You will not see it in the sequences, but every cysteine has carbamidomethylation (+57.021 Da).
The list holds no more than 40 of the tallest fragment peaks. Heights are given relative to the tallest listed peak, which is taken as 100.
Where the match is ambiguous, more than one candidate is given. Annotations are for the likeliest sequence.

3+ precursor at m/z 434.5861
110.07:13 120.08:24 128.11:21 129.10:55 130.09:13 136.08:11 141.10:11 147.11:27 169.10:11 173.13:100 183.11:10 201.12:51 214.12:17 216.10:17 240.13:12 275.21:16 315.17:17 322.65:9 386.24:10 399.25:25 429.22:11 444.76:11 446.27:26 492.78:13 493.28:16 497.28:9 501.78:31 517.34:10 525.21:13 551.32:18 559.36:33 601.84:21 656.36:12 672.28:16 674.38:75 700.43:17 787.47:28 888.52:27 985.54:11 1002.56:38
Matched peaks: y_1 +K (147.11) | y_2 +K (275.21) | y_4 +GN (446.27) | y_5 +L (559.36) | y_6 +D (674.38) | y_7 +I (787.47) | y_8 +T (888.52) | y_8 2+ (444.76) | y_9 +N (1002.56) | y_9 2+ (501.78) | y_10 2+ +V (551.32) | y_11 2+ +T (601.84) | b_2 +VT (201.12) | y_1-H2O (129.10) | y_1-NH3 (130.09) | y_9-NH3 (985.54) | y_9-H2O 2+ (492.78) | b_2-H2O (183.11) | b_5-H2O (497.28) | a_2 (173.13) | internal VN (214.12) | internal NT (216.10) | internal TVN (315.17)
Peptide call: VTVNTIDLGNKK, high, 99%
Mods: none | Molecular formula: C56H100N16O19 | Calculated monoisotopic mass: 1300.7351 Da | Error: +1.1 ppm | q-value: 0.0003 | Stretches of unproven order: G9-N10

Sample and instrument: Sample conditions: run type: standard; material: synthetic tryptic peptide pool. Measured on Orbitrap Fusion ETD (HCD). The peptides are synthetic standards.